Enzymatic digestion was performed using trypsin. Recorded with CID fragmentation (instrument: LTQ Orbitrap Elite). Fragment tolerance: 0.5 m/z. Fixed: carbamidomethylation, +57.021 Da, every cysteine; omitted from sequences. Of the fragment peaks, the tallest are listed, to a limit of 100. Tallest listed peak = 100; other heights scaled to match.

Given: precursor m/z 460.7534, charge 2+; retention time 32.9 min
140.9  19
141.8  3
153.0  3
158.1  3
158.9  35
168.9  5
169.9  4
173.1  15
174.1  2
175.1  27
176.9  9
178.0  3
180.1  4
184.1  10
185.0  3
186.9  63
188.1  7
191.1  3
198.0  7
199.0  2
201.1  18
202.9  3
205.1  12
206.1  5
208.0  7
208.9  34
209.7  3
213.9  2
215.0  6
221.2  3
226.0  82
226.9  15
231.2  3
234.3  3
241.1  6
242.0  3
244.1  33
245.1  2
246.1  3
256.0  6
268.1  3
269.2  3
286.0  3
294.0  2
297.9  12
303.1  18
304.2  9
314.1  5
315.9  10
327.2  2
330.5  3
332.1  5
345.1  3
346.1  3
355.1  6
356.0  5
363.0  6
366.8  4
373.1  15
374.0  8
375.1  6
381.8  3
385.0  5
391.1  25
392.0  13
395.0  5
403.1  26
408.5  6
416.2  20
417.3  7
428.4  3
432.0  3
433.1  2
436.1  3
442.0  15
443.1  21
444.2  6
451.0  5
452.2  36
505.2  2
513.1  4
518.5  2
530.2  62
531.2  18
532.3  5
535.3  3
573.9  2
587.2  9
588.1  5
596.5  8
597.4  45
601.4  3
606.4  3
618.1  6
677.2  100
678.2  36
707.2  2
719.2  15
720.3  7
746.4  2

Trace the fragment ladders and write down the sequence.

From precursor m/z 460.7534 and charge 2+, the neutral mass comes to 919.492 Da.

Start at 19.018 (water plus a proton) and follow the y series from the C-terminus:
y1 175.1: +156.1 = R
y2 303.1: +128.0 = K/Q
y3 416.2: +113.1 = L/I
y4 530.2: +114.0 = N
y5 677.2: +147.0 = F
The whole peptide (MH+) lies 243.3 above the last y ion, matching tentatively D + K/Q, or E + N, or G + W, or R + S, order unknown

With a proton (1.007) as the starting point, the b ladder from the N-terminus reads:
b2 244.1: +243.1 = tentatively D + K/Q, or E + N, or G + W, or R + S, order unknown
b3 391.1: +147.0 = F
b4 505.2: +114.1 = N
What is left from the last b ion to MH+ less water: 397.3 = a stretch of undetermined residues

Combined: <gap 243.1>FNL(K/Q)R. These steps give only the mass of each gap. L = Leu or Ile.

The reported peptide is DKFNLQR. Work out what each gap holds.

DK weighs 243.122, for the gap of 243.1.
The whole peptide comes to 919.488 Da, against 919.492 measured.

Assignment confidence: 99%
Explained peaks: 175.1: y1 | 226.0: b2-H2O | 244.1: b2 | 286.0: y2-NH3 | 303.1: y2 | 373.1: b3-H2O | 391.1: b3 | 403.1: y6^2+ | 416.2: y3 | 417.3: y3 isotope | 505.2: b4 | 513.1: y4-NH3 | 530.2: y4 | 531.2: y4 isotope | 677.2: y5 | 678.2: y5 isotope